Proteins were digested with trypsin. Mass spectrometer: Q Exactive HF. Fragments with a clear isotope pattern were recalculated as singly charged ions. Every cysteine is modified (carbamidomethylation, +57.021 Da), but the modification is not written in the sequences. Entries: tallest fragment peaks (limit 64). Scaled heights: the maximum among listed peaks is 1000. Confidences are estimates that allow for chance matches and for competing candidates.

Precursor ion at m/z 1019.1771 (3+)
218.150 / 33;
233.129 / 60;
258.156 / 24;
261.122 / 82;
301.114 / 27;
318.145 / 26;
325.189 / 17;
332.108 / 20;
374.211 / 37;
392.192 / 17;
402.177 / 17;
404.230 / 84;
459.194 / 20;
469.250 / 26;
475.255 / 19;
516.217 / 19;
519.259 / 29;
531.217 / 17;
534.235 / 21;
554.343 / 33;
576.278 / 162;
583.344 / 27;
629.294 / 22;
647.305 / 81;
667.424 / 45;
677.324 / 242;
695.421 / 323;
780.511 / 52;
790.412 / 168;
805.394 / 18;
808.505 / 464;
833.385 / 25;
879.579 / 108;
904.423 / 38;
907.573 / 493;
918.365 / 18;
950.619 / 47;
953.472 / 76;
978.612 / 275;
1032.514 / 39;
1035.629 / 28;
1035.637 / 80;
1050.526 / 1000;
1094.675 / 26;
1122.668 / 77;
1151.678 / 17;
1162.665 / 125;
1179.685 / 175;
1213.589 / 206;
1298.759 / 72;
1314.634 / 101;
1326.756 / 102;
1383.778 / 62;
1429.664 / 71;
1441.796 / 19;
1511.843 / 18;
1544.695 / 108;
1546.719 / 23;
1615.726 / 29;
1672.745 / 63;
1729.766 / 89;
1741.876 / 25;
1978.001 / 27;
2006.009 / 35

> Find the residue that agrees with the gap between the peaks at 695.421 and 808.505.
Gap: 113.084 | Match: leucine or isoleucine (L/I) | Residue mass: 113.084

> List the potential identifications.
RTPNIILVAGSGFGGADDTYPYLTGDWAK
Match probability: 0.99

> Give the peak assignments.
mz,ion
218.150,y2
233.129,int YP-CO
258.156,b2
261.122,int YP
301.114,int GGAD
325.189,int PNI
332.108,int DDT
404.230,y3
469.250,b4
475.255,int PYLT
519.259,y4
576.278,y5
647.305,int PYLTGD
667.424,a6
677.324,y6
695.421,b6
780.511,a7
790.412,y7
808.505,b7
879.579,a8
907.573,b8
950.619,a9
953.472,y8
978.612,b9
1032.514,y9-H2O
1035.629,b10
1050.526,y9
1094.675,a11
1122.668,b11
1162.665,b12-NH3
1179.685,b12
1213.589,y10
1298.759,a13
1314.634,y11
1326.756,b13
1383.778,b14
1429.664,y12
1511.843,b16
1544.695,y13
1615.726,y14
1672.745,y15
1729.766,y16
1741.876,b18
1978.001,a20
2006.009,b20

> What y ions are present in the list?
y2, y3, y4, y5, y6, y7, y8, y9, y10, y11, y12, y13, y14, y15 and y16.

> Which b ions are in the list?
b2, b4, b6, b7, b8, b9, b10, b11, b12, b13, b14, b16, b18 and b20.

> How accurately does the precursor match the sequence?
We calculate m/z 1019.1768, so the error is +0.3 ppm.

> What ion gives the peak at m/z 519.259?
The peak at m/z 519.259 is the ion y4, which here means the last 4 residues (DWAK), charge 1+.